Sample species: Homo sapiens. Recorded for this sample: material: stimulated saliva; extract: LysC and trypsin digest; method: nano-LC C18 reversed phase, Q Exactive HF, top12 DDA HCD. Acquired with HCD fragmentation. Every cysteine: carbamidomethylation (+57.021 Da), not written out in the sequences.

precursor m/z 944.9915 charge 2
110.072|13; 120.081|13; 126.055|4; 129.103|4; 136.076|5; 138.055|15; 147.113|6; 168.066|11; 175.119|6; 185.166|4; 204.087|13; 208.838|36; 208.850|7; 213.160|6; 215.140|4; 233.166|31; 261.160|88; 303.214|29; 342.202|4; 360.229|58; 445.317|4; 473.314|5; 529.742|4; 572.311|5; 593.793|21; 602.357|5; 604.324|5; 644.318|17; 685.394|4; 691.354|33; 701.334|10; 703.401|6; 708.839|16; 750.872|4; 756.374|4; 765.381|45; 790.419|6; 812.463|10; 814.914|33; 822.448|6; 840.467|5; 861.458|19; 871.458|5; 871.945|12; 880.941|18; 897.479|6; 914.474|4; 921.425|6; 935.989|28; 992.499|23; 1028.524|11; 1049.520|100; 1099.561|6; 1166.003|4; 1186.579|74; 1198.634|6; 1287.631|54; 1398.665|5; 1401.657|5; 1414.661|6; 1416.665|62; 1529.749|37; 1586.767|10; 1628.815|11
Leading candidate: FLVIETHGMAVSWDRK [0.99]
Modified residues: none
Elemental formula: C86H133N23O23S
Theoretical neutral mass: 1887.9665 Da
Explained intensity: 85%
Cleavages seen: 14 of 15
Protein: Mucin-5B (MUC5B, Q9HC84)
Protein's organism: Homo sapiens
Marked peaks: y9 at 1049.520; b2 at 261.160; y10 at 1186.579; y12 at 1416.665; b3 at 360.229; y11 at 1287.631; y13^2 at 765.381; y13 at 1529.749; y14^2 at 814.914; y5 at 691.354; a2 at 233.166; y2 at 303.214; parent-H2O^2 at 935.989; y8 at 992.499; y10^2 at 593.793; y7 at 861.458; y11^2 at 644.318; y12^2 at 708.839; imm. H at 110.072; imm. F at 120.081; b15^2 at 871.945; b9 at 1028.524; y14 at 1628.815; a7 at 812.463; b14 at 1586.767; b7-H2O at 822.448; y1 at 147.113; b10 at 1099.561; internal-LV at 213.160; y6 at 790.419; b6 at 703.401; b11 at 1198.634; b8 at 897.479; b4 at 473.314; y15^2 at 871.458; b5 at 602.357; y4 at 604.324; y12-H2O at 1398.665; b7 at 840.467; y1-H2O at 129.103; b6-H2O at 685.394; a4 at 445.317; internal-LV-CO at 185.166; internal-VIE at 342.202; y13-H2O^2 at 756.374